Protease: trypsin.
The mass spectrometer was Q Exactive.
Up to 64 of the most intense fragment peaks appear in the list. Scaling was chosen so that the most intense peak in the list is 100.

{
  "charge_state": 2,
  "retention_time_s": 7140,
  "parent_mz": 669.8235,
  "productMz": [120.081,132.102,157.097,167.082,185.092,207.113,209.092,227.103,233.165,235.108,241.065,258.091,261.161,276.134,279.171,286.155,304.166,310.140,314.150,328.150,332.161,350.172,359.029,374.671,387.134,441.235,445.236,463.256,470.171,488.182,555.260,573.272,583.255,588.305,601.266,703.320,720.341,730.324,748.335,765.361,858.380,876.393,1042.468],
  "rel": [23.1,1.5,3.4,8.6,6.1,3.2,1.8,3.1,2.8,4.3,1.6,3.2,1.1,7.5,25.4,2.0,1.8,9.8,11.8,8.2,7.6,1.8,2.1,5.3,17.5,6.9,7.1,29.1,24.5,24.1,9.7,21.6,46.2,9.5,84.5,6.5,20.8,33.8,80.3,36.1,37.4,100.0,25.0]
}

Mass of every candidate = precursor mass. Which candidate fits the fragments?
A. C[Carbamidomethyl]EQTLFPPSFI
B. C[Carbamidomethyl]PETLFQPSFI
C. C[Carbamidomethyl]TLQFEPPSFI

Answer: B, C[Carbamidomethyl]PETLFQPSFI. Ion matches (b and y): 4 for A, 9 for B and 4 for C.

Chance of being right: 0.99
Fragment ions:
- F immonium, 120.08
- y1, 132.10
- PS-CO internal, 157.10
- PS-H2O internal, 167.08
- PS internal, 185.09
- SF-CO internal, 207.11
- PE-H2O internal, 209.09
- PE internal, 227.10
- SF internal, 235.11
- b2, 258.09
- y2-H2O, 261.16
- FQ internal, 276.13
- y2, 279.17
- PET-H2O internal, 310.14
- PSF-H2O internal, 314.15
- PET internal, 328.15
- PSF internal, 332.16
- b3, 387.13
- PETL internal, 441.24
- y4, 463.26
- b4-H2O, 470.17
- b4, 488.18
- a5, 573.27
- b5-H2O, 583.26
- PETLF internal, 588.31
- b5, 601.27
- a6, 720.34
- b6-H2O, 730.32
- b6, 748.34
- b7-H2O, 858.38
- b7, 876.39
- b9-H2O, 1042.47